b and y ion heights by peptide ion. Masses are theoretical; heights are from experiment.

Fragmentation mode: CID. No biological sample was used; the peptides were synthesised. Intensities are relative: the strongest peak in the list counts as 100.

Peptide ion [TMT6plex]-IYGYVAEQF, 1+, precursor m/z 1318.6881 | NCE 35
{506.318, 13%}[b2] {563.339, 20%}[b3] {726.402, 62%}[b4] {825.471, 76%}[b5]
{896.508, 59%}[b6] {976.441, 6%}[y8] {1025.551, 100%}[b7] {1153.609, 95%}[b8]

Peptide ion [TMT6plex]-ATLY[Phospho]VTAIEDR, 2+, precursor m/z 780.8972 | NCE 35
{290.146, 76%}[y2] {301.207, 45%}[b1] {302.158, 3%}[y5++] {402.255, 46%}[b2]
{419.188, 56%}[y3] {515.339, 37%}[b3] {523.731, 2%}[y8++] {532.273, 68%}[y4]
{580.273, 1%}[y9++] {603.310, 39%}[y5] {630.797, 2%}[y10++] {704.357, 41%}[y6]
{758.369, 100%}[b4] {803.426, 28%}[y7] {857.437, 35%}[b5] {958.485, 18%}[b6]
{1029.522, 57%}[b7] {1046.455, 38%}[y8] {1142.606, 74%}[b8] {1159.539, 46%}[y9]
{1260.587, 85%}[y10] {1271.649, 65%}[b9] {1386.676, 90%}[b10]

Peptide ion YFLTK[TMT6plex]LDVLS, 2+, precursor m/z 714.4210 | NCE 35
{219.134, 4%}[y2] {311.139, 4%}[b2] {424.223, 4%}[b3] {441.768, 14%}[b5++]
{452.289, 2%}[y6++] {498.310, 9%}[b6++] {502.813, 4%}[y7++] {525.271, 7%}[b4]
{546.313, 15%}[y5] {555.823, 16%}[b7++] {559.355, 5%}[y8++] {605.358, 72%}[b8++]
{661.900, 100%}[b9++] {882.529, 14%}[b5] {903.571, 5%}[y6] {995.613, 13%}[b6]
{1004.619, 6%}[y7] {1110.640, 8%}[b7] {1117.703, 3%}[y8] {1209.708, 13%}[b8]

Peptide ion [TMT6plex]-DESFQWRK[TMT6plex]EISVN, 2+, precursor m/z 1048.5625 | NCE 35
{345.197, 15%}[b1] {474.240, 8%}[b2] {561.272, 4%}[b3] {708.340, 4%}[b4]
{768.422, 17%}[b8++] {811.946, 29%}[y11++] {832.943, 100%}[b9++] {836.399, 15%}[b5]
{876.468, 96%}[y12++] {889.486, 77%}[b10++] {918.546, 17%}[y6] {933.002, 79%}[b11++]
{982.536, 83%}[b12++] {1022.478, 25%}[b6] {1074.647, 6%}[y7] {1178.579, 10%}[b7]
{1260.726, 4%}[y8] {1535.837, 2%}[b8] {1622.885, 4%}[y11] {1751.928, 8%}[y12]

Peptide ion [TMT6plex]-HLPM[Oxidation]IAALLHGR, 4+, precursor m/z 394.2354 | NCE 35
{185.103, 13%}[y3++] {232.140, 10%}[y2] {240.660, 3%}[b2++] {241.645, 5%}[y4++]
{289.187, 3%}[b3++] {298.187, 2%}[y5++] {333.706, 1%}[y6++] {362.704, 11%}[b4++]
{365.543, 100%}[y10+++] {367.229, 18%}[b1] {369.199, 28%}[y3] {403.238, 4%}[y11+++]
{419.246, 4%}[b5++] {425.767, 6%}[y8++] {448.267, 5%}[b10+++] {454.765, 5%}[b6++]
{467.274, 2%}[b11+++] {480.313, 24%}[b2] {482.283, 9%}[y4] {490.283, 48%}[b7++]
{499.284, 4%}[y9++] {546.826, 12%}[b8++] {547.811, 20%}[y10++] {603.367, 1%}[b9++]
{666.405, 1%}[y6]

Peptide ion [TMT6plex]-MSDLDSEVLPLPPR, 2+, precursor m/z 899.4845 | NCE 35
{361.211, 7%}[b1] {369.224, 8%}[y3] {448.243, 5%}[b2] {563.270, 50%}[b3]
{579.361, 17%}[y5] {675.867, 2%}[y12++] {676.354, 6%}[b4] {692.445, 11%}[y6]
{719.383, 2%}[y13++] {791.514, 83%}[y7] {878.413, 6%}[b6] {920.556, 4%}[y8]
{1007.588, 100%}[y9] {1106.524, 24%}[b8] {1122.615, 13%}[y10] {1219.608, 26%}[b9]
{1235.699, 50%}[y11] {1316.661, 3%}[b10] {1350.726, 6%}[y12] {1429.745, 13%}[b11]
{1437.758, 14%}[y13] {1623.850, 3%}[b13]

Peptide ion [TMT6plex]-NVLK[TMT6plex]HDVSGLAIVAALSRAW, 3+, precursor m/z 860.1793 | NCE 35
{276.134, 1%}[y2] {344.213, 4%}[b1] {432.235, 1%}[y3] {443.282, 6%}[b2]
{457.315, 6%}[b4++] {519.267, 7%}[y4] {525.845, 9%}[b5++] {529.311, 1%}[y10++]
{556.366, 5%}[b3] {583.358, 100%}[b6++] {585.853, 1%}[y11++] {614.364, 1%}[y12++]
{632.352, 19%}[y5] {657.880, 3%}[y13++] {676.409, 7%}[b8++] {703.389, 14%}[y6]
{704.919, 19%}[b9++] {707.414, 4%}[y14++] {761.461, 36%}[b10++] {764.928, 6%}[y15++]
{774.426, 18%}[y7] {796.980, 77%}[b11++] {833.457, 11%}[y16++] {873.494, 17%}[y8]
{903.056, 14%}[b13++] {913.624, 4%}[b4] {938.575, 12%}[b14++] {974.093, 21%}[b15++]
{986.578, 15%}[y9] {1012.086, 12%}[y17++] {1030.635, 4%}[b16++] {1050.682, 1%}[b5]
{1057.615, 16%}[y10] {1068.628, 10%}[y18++] {1074.151, 6%}[b17++] {1118.162, 4%}[y19++]
{1152.202, 4%}[b18++] {1165.709, 2%}[b6] {1170.699, 5%}[y11] {1187.720, 8%}[b19++]
{1227.721, 8%}[y12] {1314.753, 10%}[y13] {1413.821, 21%}[y14] {1528.848, 3%}[y15]
{1665.907, 3%}[y16]

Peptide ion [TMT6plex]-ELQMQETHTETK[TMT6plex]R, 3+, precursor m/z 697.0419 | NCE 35
{266.692, 2%}[y2++] {317.216, 20%}[y3++] {359.213, 28%}[b1] {381.737, 3%}[y4++]
{432.261, 8%}[y5++] {472.297, 16%}[b2] {500.790, 18%}[y6++] {532.377, 13%}[y2]
{551.314, 100%}[y7++] {600.355, 32%}[b3] {613.805, 9%}[b8++] {615.836, 9%}[y8++]
{633.424, 26%}[y3] {679.865, 62%}[y9++] {728.851, 12%}[b10++] {731.396, 22%}[b4]
{745.385, 26%}[y10++] {762.467, 12%}[y4] {779.374, 3%}[b11++] {809.414, 16%}[y11++]
{859.455, 16%}[b5] {863.515, 26%}[y5] {865.956, 64%}[y12++] {958.003, 63%}[b12++]
{988.497, 45%}[b6] {1000.574, 10%}[y6] {1089.545, 17%}[b7] {1101.621, 4%}[y7]
{1226.604, 2%}[b8] {1230.664, 2%}[y8] {1358.723, 2%}[y9] {1456.694, 5%}[b10]
{1489.763, 1%}[y10] {1557.742, 1%}[b11]

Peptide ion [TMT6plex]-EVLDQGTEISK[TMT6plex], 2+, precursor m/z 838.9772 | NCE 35
{359.213, 21%}[b1] {376.276, 7%}[y1] {458.281, 17%}[b2] {463.308, 21%}[y2]
{571.365, 21%}[b3] {576.392, 18%}[y3] {686.392, 100%}[b4] {705.434, 10%}[y4]
{806.482, 10%}[y5] {814.451, 16%}[b5] {863.504, 22%}[y6] {871.472, 6%}[b6]
{972.520, 4%}[b7] {991.562, 42%}[y7] {1101.562, 15%}[b8] {1106.589, 19%}[y8]
{1214.647, 11%}[b9] {1219.673, 18%}[y9] {1301.679, 7%}[b10] {1318.742, 8%}[y10]

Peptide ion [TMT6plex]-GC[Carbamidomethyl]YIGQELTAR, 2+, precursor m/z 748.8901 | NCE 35
{246.156, 2%}[y2] {287.192, 11%}[b1] {347.204, 7%}[y3] {444.251, 3%}[y8++]
{447.222, 20%}[b2] {460.288, 92%}[y4] {589.330, 11%}[y5] {610.286, 49%}[b3]
{717.389, 26%}[y6] {723.370, 75%}[b4] {774.410, 84%}[y7] {780.391, 36%}[b5]
{887.495, 33%}[y8] {908.450, 53%}[b6] {1037.492, 100%}[b7] {1050.558, 36%}[y9]
{1150.576, 43%}[b8] {1210.589, 19%}[y10] {1251.624, 20%}[b9] {1322.661, 31%}[b10]

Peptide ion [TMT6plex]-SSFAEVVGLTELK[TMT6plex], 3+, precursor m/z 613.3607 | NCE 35
{376.276, 93%}[y1] {416.771, 2%}[y5++] {445.281, 2%}[y6++] {489.360, 100%}[y2]
{544.350, 2%}[y8++] {551.303, 4%}[b3] {618.402, 7%}[y3] {719.450, 21%}[y4]
{751.382, 7%}[b5] {832.534, 4%}[y5] {850.451, 14%}[b6] {889.556, 4%}[y6]
{949.519, 12%}[b7] {1006.541, 11%}[b8] {1119.625, 4%}[b9]

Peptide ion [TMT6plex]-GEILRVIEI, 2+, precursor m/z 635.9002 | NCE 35
{261.145, 2%}[y2] {287.192, 3%}[b1] {315.203, 1%}[y5++] {399.755, 37%}[b5++]
{416.234, 21%}[b2] {428.287, 2%}[y7++] {449.290, 15%}[b6++] {505.832, 33%}[b7++]
{529.318, 22%}[b3] {570.353, 100%}[b8++] {629.398, 3%}[y5] {642.402, 10%}[b4]
{742.482, 9%}[y6] {798.503, 2%}[b5] {855.566, 22%}[y7] {897.572, 2%}[b6]
{984.609, 5%}[y8] {1010.656, 5%}[b7] {1139.699, 1%}[b8]

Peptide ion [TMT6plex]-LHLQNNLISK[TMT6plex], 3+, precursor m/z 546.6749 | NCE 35
{343.254, 1%}[b1] {361.232, 9%}[b4++] {376.276, 15%}[y1] {418.253, 12%}[b5++]
{459.285, 1%}[y6++] {463.308, 81%}[y2] {475.274, 89%}[b6++] {480.313, 7%}[b2]
{523.314, 13%}[y7++] {531.817, 100%}[b7++] {576.392, 77%}[y3] {579.856, 9%}[y8++]
{588.359, 43%}[b8++] {593.397, 6%}[b3] {631.875, 9%}[b9++] {689.476, 9%}[y4]
{721.456, 6%}[b4] {803.519, 3%}[y5] {835.499, 1%}[b5] {917.562, 3%}[y6]

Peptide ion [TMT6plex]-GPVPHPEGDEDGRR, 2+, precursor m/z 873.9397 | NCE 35
{388.242, 23%}[y3] {483.313, 18%}[b3] {500.774, 100%}[b8++] {503.268, 3%}[y4]
{558.288, 5%}[b9++] {632.311, 10%}[y5] {680.323, 2%}[b11++] {708.833, 3%}[b12++]
{717.424, 24%}[b5] {730.847, 8%}[y13++] {747.338, 5%}[y6] {786.884, 32%}[b13++]
{804.359, 11%}[y7] {814.477, 10%}[b6] {943.520, 37%}[b7] {1030.455, 3%}[y9]
{1115.568, 74%}[b9] {1244.611, 15%}[b10] {1264.567, 5%}[y11] {1359.638, 44%}[b11]
{1416.659, 2%}[b12] {1572.760, 63%}[b13]